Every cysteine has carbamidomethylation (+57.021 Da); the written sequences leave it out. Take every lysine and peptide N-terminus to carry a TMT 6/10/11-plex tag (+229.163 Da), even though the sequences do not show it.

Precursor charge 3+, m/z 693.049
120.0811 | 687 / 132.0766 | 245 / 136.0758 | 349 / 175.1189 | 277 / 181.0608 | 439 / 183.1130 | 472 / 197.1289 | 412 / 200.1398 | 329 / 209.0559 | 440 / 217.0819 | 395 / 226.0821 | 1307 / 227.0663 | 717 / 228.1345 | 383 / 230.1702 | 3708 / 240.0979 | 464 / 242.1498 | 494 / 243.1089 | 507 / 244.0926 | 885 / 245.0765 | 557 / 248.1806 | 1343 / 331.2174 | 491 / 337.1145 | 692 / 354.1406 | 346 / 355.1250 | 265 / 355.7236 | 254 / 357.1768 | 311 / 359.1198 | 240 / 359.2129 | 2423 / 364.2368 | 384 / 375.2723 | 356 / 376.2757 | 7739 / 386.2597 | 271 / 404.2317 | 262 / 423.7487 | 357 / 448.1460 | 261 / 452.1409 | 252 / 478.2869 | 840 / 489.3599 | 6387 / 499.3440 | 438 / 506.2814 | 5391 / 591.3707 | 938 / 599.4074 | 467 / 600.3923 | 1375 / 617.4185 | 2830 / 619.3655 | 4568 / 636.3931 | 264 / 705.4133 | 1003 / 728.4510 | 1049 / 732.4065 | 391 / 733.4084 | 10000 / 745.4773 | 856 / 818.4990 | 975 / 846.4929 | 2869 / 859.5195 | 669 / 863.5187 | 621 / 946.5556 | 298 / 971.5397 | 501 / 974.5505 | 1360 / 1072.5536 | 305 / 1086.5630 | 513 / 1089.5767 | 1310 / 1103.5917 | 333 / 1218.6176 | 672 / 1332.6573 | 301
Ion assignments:
  120.08 imm. F
  200.14 internal-LN-28
  217.08 internal-DE-28
  227.07 internal-DE-18
  228.13 internal-LN
  230.17 cleaved tag
  242.15 internal-LQ
  243.11 internal-NQ
  244.09 internal-QD
  245.08 internal-DE
  331.22 a1
  357.18 internal-LQD
  359.12 internal-DEN
  359.21 b1
  376.28 y1
  478.29 a2
  489.36 y2
  506.28 b2
  591.37 a3
  599.41 y3-18
  600.39 y3-17
  617.42 y3
  619.37 b3
  705.41 a4
  728.45 y4-17
  733.41 b4
  745.48 y4
  818.50 a5
  846.49 b5
  859.52 y5
  946.56 a6
  971.54 y6-17
  974.55 b6
  1072.55 b7-17
  1086.56 y7-17
  1089.58 b7
  1103.59 y7
  1218.62 b8
  1332.66 b9
Best hit: EFLNLQDENQQLK [99%]
Modifications: only the fixed ones; Calculated mass: 2076.1257 Da; Cleavages seen: 12 of 12; Source protein: RUN and FYVE domain-containing protein 2 (RUFY2, Q8WXA3); Protein's organism: Homo sapiens; Residues whose order the peaks leave open: none

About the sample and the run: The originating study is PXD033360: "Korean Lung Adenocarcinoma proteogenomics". Sample: Homo sapiens. Conditions of this sample: material: lung tissue; clinical group: never-smoker lung adenocarcinoma without EGFR or ALK alteration; extract: tryptic peptides, high-pH reversed-phase fraction, global proteome; fraction: 10. Proteins were subjected to digestion with trypsin. The instrument in this experiment was Q Exactive; ions were fragmented by HCD.